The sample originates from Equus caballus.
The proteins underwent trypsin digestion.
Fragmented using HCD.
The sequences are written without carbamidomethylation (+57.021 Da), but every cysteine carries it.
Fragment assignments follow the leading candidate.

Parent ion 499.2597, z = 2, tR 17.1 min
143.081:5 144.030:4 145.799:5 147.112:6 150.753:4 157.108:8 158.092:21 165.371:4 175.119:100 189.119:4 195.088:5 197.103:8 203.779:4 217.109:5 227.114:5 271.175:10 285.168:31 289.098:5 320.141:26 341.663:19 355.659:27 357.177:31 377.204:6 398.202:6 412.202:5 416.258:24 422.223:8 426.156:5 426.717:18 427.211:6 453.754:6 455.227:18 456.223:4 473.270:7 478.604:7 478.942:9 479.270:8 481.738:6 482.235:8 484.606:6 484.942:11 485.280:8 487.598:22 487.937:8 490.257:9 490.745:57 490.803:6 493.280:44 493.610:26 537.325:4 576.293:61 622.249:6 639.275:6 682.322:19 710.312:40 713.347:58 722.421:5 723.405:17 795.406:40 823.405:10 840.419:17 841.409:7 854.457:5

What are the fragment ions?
{"y1-18": 157.108, "y1-17": 158.092, "y1": 175.119, "y2-17": 271.175, "b3": 285.168, "int. CGA": 289.098, "b6^2": 320.141, "b7^2": 355.659, "y6^2": 357.177, "b8^2": 412.202, "y4": 416.258, "b4": 422.223, "int. HCGA": 426.156, "y7-17^2": 426.717, "y8-17^2": 455.227, "precursor-18^2": 490.257, "precursor-17^2": 490.745, "y5": 576.293, "b6-17": 622.249, "b6": 639.275, "b7": 710.312, "y6": 713.347}

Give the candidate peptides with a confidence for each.
AGRHCGALR (very strong)

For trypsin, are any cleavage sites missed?
1 (after R3).

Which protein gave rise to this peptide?
Ribosomal protein L15 (RPL15, F6RMA4), residues 106 to 114 (other genes whose proteins hold it: 2).

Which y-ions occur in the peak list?
y1, y4, y5 and y6.